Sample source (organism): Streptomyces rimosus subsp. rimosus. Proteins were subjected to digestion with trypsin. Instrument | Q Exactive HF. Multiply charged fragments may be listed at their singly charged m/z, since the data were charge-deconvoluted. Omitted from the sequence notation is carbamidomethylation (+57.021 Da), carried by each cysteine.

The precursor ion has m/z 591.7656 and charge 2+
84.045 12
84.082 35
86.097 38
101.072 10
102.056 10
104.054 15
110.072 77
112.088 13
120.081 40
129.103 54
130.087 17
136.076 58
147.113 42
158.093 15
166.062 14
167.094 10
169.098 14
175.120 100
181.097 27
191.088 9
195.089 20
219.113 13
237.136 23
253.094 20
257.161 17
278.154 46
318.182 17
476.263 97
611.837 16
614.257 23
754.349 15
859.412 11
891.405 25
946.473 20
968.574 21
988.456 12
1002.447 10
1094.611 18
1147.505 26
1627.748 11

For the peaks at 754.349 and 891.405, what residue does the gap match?
The difference is 137.056, which corresponds to histidine (H), residue mass 137.059.

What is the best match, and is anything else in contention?
YQHDFVDMK (confidence 99%)

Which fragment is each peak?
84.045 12 imm(Q-NH3)
84.082 35 imm(K-NH3)
86.097 38 n/a
101.072 10 imm(Q)
102.056 10 n/a
104.054 15 imm(M)
110.072 77 imm(H)
112.088 13 n/a
120.081 40 imm(F)
129.103 54 y1-H2O
130.087 17 y1-NH3
136.076 58 imm(Y)
147.113 42 y1
158.093 15 n/a
166.062 14 n/a
167.094 10 n/a
169.098 14 n/a
175.120 100 n/a
181.097 27 n/a
191.088 9 n/a
195.089 20 n/a
219.113 13 n/a
237.136 23 n/a
253.094 20 n/a
257.161 17 n/a
278.154 46 y2
318.182 17 n/a
476.263 97 n/a
611.837 16 n/a
614.257 23 n/a
754.349 15 y6
859.412 11 n/a
891.405 25 y7
946.473 20 n/a
968.574 21 n/a
988.456 12 n/a
1002.447 10 y8-NH3
1094.611 18 n/a
1147.505 26 n/a
1627.748 11 n/a

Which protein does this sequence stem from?
Aminodeoxyfutalosine synthase (mqnE1, A0ABY3Z389), residues 257 to 265.

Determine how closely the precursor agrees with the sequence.
By calculation the m/z is 591.7660, which means an error of -0.8 ppm.

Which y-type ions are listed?
y1, y2, y6 and y7.